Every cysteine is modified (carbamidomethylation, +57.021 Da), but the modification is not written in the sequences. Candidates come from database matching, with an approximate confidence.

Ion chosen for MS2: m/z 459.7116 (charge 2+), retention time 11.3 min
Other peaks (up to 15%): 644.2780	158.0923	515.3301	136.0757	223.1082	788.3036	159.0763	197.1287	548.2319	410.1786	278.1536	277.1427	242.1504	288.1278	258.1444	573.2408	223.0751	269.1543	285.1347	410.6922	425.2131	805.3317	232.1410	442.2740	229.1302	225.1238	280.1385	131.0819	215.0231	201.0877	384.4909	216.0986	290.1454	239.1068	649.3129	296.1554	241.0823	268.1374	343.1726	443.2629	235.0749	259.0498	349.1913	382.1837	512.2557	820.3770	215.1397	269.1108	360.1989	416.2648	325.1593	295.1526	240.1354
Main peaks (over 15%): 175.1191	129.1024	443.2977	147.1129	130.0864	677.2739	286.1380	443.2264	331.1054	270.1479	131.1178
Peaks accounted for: 175.1191 y1 +R | 290.1454 y2 +D | 548.2319 y4 +EE | 677.2739 y5 +E | 805.3317 y6 +Q | 242.1504 b2 +LQ | 158.0923 y1-NH3 | 788.3036 y6-NH3 | 225.1238 b2-NH3
Potential peptides:
1. LQEEEDR (confidence 98%)
Formula: C36H59N11O17
Measured neutral mass: 917.409 Da

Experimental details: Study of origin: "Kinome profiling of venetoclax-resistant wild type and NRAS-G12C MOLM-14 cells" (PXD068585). Organism of origin: Homo sapiens. Experimental condition: strain: MOLM-14; material: cells; genotype: NRAS G12C; extract: multiplexed kinase inhibitor bead enrichment. The proteins underwent trypsin digestion. Instrument: Q Exactive HF; fragmentation: HCD.